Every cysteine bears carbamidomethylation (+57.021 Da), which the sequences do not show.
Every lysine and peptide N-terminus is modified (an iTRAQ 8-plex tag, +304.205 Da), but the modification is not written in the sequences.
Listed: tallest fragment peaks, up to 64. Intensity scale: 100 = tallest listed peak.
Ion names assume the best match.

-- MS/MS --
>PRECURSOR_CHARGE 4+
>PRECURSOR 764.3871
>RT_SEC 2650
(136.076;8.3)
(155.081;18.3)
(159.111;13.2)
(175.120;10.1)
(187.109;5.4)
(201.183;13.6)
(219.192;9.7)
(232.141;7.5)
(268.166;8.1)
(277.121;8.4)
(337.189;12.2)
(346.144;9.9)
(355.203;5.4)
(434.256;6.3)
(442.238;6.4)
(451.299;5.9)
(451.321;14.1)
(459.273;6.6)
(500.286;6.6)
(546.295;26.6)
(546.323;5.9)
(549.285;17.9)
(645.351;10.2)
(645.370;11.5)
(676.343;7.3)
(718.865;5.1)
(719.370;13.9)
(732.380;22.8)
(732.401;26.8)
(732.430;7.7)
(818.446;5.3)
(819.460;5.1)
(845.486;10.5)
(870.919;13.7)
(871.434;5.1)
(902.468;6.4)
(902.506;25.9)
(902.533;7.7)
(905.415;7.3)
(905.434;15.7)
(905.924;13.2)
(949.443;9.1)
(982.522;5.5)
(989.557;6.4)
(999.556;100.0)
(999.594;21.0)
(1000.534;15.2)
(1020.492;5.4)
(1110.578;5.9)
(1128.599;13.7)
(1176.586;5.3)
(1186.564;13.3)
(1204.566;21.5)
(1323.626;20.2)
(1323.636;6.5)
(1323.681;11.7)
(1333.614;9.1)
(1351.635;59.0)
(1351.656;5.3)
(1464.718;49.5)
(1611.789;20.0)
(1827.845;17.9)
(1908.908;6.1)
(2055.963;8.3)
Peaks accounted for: 175.120 y1; 232.141 y2; 459.273 y4; 546.295 y5; 645.370 y6; 732.401 y7; 845.486 y8; 902.506 y9; 999.556 y10; 500.286 y10^2+; 1128.599 y11; 434.256 b1; 549.285 b2; 949.443 b5; 1020.492 b6; 1204.566 b8; 1351.635 b9; 1464.718 b10; 1611.789 b11; 870.919 b12^2+; 1827.845 b13; 2055.963 b15; 442.238 y4-NH3; 982.522 y10-NH3; 1110.578 y11-H2O; 1186.564 b8-H2O; 1333.614 b9-H2O; 905.434 b13-H2O^2+; 905.924 b13-NH3^2+; 1908.908 b14-H2O; 1176.586 a8; 155.081 int PG; 187.109 int SV; 268.166 int PGL; 277.121 int FE
ID: EDERDAPSFLFESVEPGLSVSNIGR (prob. 0.99)
Modified residues: only the fixed ones
Monoisotopic mass: 3053.5249 Da
Precursor error: -1.8 ppm
Bonds covered: 20 of 24
Observed mass: 3053.519 Da

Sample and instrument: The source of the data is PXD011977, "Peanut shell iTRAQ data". The analysed material came from Arachis hypogaea. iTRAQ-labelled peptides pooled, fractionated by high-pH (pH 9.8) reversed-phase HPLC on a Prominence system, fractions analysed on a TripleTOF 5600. Sample conditions: run type: fraction series; material: shell; extract: high-pH reversed-phase peptide fraction; itraq channels: mixed treatment conditions. Proteolysis: trypsin. Spectrometer: TripleTOF 5600.